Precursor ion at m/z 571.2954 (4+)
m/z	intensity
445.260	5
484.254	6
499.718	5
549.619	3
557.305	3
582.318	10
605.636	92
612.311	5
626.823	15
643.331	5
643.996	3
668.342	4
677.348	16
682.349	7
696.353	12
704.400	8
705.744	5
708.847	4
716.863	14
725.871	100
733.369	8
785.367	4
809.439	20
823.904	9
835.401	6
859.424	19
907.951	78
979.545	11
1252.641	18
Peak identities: y14++ (725.871); y7+ (809.439); y12+ (1252.641); y13++ (677.348); y12++ (626.823); y14-H2O++ (716.863); y6+ (696.353); y9+ (979.545); y5+ (582.318); y14+++ (484.254); y13-H2O++ (668.342)
Assignment: LMGTGKIMPTGSEGILNHGNVR
Match confidence: good, 90%
Also possible: none in contention
Monoisotopic mass: 2281.1671 Da
Error: -6.4 ppm
Share of listed intensity explained: 46%
Cleavages seen: 7 of 21
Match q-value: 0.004
Organism: Arabidopsis thaliana
Precursor neutral mass: 2281.152 Da
Specificity: one end was not made by the enzyme

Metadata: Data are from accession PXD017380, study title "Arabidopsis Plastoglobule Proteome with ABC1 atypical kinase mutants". The sample was sourced from Arabidopsis thaliana. Sample conditions: strain: Col-0; time: 2.5 weeks growth; medium: soil, 16 hour photoperiod. The peptides come from proteins digested with trypsin. Spectra from Q Exactive.